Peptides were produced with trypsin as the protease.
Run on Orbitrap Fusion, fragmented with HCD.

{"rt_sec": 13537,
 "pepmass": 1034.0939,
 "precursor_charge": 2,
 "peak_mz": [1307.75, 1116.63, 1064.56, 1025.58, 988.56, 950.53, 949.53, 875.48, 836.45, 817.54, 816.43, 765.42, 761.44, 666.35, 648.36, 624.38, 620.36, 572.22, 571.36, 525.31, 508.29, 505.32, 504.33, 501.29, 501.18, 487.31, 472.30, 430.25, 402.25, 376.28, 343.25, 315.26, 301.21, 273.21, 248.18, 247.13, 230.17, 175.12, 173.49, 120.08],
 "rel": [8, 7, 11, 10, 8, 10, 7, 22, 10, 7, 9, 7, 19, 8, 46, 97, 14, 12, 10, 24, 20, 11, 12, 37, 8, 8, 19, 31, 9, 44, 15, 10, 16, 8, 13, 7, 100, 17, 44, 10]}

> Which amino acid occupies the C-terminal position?
Arginine, written R.

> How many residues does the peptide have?
Its length is 17 residues.

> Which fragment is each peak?
y1 +R 175.12, y5 525.31, y6 +V 624.38, b1 +(tmt)-A 301.21, b2 +E 430.25, b3 +A 501.29, b4 +F 648.36, b5 +I 761.44, b6 +N 875.48, b7 +L 988.56, b8 +Q 1116.63, y5-NH3 508.29, a1 273.21, a2 402.25, a4 620.36, parent-NH3²⁺ 1025.58, imm. F 120.08, whole tag 230.17

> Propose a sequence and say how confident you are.
(tmt)-AEAFINLQVIDVPGPVR
Estimated probability: 99%

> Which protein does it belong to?
Titin (A0A480SN35), residues 7853 to 7869 (shared; other genes: 18).

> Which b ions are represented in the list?
b1, b2, b3, b4, b5, b6, b7 and b8.

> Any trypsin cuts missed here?
None were missed.